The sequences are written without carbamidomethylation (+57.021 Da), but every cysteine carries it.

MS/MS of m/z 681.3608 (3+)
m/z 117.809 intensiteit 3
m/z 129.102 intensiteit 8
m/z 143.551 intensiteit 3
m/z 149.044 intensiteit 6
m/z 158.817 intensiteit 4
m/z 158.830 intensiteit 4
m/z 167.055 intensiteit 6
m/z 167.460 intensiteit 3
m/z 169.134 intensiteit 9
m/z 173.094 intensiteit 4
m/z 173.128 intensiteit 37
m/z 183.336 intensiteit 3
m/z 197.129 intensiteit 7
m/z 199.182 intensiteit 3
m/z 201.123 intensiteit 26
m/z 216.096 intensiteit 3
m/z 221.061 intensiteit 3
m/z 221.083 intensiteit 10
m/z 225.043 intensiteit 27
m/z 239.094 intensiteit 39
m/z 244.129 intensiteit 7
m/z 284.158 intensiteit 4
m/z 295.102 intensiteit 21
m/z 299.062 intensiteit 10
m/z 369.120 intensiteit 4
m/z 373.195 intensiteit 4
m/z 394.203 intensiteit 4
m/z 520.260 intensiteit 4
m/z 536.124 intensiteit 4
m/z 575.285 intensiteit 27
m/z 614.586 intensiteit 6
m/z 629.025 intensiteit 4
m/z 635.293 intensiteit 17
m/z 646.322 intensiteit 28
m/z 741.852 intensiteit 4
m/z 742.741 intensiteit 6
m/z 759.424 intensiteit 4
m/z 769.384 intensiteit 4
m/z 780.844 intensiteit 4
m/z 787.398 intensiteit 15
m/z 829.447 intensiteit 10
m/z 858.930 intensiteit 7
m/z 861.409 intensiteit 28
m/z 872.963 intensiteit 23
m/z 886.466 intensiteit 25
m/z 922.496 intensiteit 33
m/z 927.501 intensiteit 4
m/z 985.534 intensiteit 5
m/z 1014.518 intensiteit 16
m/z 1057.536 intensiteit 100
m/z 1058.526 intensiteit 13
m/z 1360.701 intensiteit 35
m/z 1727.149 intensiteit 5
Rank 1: TAIECLVVVPVSQASANQR
Match probability: 0.90
Molecular formula: C86H148N26O29S
Calculated mass: 2041.0626 Da
Mass error: -1.0 ppm
Explained intensity: 35%
Taxon: Homo sapiens
Observed mass: 2041.061 Da
Order not fixed by the main ion series: T1-A2, I3-V7, P10-V11, S12-Q13, S15-R19
Ion assignments: y5 575.285 | y6 646.322 | y8 861.409 | y10 1057.536 | b2 173.094 | b7 787.398 | b8 886.466 | b9 985.534 | y10-H2O(2+) 520.260 | b7-H2O 769.384 | PVS internal 284.158

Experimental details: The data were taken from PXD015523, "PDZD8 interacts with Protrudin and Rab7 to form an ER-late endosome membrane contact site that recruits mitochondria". The sample is from Homo sapiens. Recorded for this sample: strain: HCT116; material: cells; treatment: DSP crosslinking; extract: immunoprecipitation, on-bead tryptic digest. Enzymatic digestion was performed using trypsin. MS used: Q Exactive Plus. Fragment m/z values are singly charged equivalents where a charge could be assigned, and as recorded otherwise.